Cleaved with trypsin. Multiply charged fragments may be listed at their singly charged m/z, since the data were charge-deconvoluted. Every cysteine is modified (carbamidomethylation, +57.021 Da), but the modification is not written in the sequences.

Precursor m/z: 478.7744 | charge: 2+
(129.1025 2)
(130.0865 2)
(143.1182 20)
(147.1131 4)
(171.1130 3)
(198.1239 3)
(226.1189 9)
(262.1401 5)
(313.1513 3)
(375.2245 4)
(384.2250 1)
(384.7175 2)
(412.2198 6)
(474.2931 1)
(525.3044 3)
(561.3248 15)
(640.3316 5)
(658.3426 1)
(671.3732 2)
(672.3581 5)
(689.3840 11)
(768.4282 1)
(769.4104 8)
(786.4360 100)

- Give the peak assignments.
  y1-H2O	129.1025
y1-NH3	130.0865
a2	143.1182
y1	147.1131
b2	171.1130
internal PQ-CO	198.1239
internal PQ	226.1189
y2	262.1401
internal PQS	313.1513
y3	375.2245
y7-H2O(2+)	384.7175
internal PQSV	412.2198
y4	474.2931
internal PQSVI	525.3044
y5	561.3248
internal PQSVID	640.3316
y6-H2O	671.3732
y6-NH3	672.3581
y6	689.3840
y7-H2O	768.4282
y7-NH3	769.4104
y7	786.4360

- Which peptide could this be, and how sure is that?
  GIPQSVIDK
Reliability: 99%

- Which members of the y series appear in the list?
  y1, y2, y3, y4, y5, y6 and y7.

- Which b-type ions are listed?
  b2.

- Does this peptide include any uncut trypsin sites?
  No missed sites.